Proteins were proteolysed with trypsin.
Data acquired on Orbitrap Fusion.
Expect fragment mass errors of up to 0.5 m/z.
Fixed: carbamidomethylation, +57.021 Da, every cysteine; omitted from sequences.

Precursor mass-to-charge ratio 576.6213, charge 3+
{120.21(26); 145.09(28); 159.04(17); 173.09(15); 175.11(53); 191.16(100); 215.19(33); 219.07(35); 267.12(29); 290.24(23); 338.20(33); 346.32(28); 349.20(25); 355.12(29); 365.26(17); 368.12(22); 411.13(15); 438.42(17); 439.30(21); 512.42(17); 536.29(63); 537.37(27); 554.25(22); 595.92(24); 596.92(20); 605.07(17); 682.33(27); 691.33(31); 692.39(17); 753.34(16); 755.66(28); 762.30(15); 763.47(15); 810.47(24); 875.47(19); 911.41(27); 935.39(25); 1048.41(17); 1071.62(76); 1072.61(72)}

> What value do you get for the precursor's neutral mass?
The expression (m/z − 1.00728) × 3 evaluates to 1726.842 Da.

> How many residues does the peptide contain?
Its length is 15 residues.

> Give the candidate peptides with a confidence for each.
AFATEHPVLAHSEYR
Posterior probability: 99%
Close rivals: none in contention

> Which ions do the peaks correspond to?
120.21 is F immonium; 175.11 is y1; 191.16 is a2; 219.07 is b2; 290.24 is b3; 338.20 is y2; 346.32 is y5^2+; 438.42 is y7^2+; 536.29 is y9^2+; 554.25 is y4; 595.92 is y10-H2O^2+; 605.07 is y10^2+; 691.33 is y5; 692.39 is y5 iso1; 755.66 is y13^2+; 762.30 is y6; 875.47 is y7; 1071.62 is y9

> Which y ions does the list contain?
y1, y2, y4, y5, y6, y7, y9, y10 and y13.